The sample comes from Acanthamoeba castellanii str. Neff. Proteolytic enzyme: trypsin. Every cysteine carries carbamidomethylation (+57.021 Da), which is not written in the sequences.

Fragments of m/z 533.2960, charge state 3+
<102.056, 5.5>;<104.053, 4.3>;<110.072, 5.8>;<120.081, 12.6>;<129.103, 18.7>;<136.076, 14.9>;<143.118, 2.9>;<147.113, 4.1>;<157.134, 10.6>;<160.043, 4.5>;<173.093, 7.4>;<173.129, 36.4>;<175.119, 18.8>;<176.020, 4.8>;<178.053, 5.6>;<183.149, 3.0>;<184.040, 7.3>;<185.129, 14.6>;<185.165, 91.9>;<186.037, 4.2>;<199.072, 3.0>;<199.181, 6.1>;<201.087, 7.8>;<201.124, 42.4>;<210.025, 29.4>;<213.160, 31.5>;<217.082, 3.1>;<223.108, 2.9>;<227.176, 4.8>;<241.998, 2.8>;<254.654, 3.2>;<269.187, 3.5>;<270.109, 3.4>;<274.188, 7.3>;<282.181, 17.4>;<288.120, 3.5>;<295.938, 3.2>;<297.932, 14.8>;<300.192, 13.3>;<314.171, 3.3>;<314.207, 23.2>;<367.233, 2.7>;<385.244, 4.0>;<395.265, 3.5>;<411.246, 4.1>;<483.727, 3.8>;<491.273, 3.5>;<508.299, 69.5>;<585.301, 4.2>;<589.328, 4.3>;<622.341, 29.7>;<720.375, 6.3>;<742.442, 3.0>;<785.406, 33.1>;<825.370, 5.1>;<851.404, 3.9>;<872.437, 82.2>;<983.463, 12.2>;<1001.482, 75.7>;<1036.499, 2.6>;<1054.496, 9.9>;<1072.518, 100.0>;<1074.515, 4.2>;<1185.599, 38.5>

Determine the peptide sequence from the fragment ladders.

The precursor, m/z 533.2960 with charge state 3+, has neutral mass 1596.866 Da.

Reading from the C-terminal end, the y series starts at water plus a proton (19.018):
y1 175.119: +156.101 = R
y2 274.188: +99.069 = V
y3 411.246: +137.058 = H
y4 508.299: +97.053 = P
y5 622.341: +114.042 = N
y6 785.406: +163.065 = Y
y7 872.437: +87.031 = S
y8 1001.482: +129.045 = E
y9 1072.518: +71.036 = A
y10 1185.599: +113.081 = L/I
What is left from the last y ion to MH+: 412.27 = residues not identified by this step

b series, read from the N-terminus, starting from a proton (1.007):
b2 213.160: +212.153 = possibly L/I + V
b3 300.192: +87.032 = S

Given the precursor mass, the b ion at 300.192 and the y ion at 1185.599 break bonds that are 113.09 apart: L/I

So far the sequence reads <gap 212.153>SLLAESYNPHVR, with masses in place of the unread parts. Read L as L or I.

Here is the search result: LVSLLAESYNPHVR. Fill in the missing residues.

212.153: LV, 212.152 by calculation
The whole peptide comes to 1596.862 Da, against 1596.866 measured.

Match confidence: 99%
Assignments:
y9 1072.518
a2 185.165
y7 872.437
y8 1001.482
y4 508.299
internal-SL 201.124
y10 1185.599
internal-SL-CO 173.129
y6 785.406
b2 213.160
y5 622.341
internal-SLL 314.207
y1 175.119
b3-H2O 282.181
imm Y 136.076
internal-LA 185.129
b3 300.192
y8-H2O 983.463
internal-LA-CO 157.134
internal-AE 201.087
internal-AE-CO 173.093
y2 274.188
internal-LL-CO 199.181
imm H 110.072
imm E 102.056
internal-LL 227.176
y3 411.246
internal-SLLA 385.244
internal-AES 288.120
y4-NH3 491.273
b4-H2O 395.265
internal-AES-H2O 270.109
internal-LAE 314.171
y4²⁺ 254.654
internal-ES 217.082
internal-ES-H2O 199.072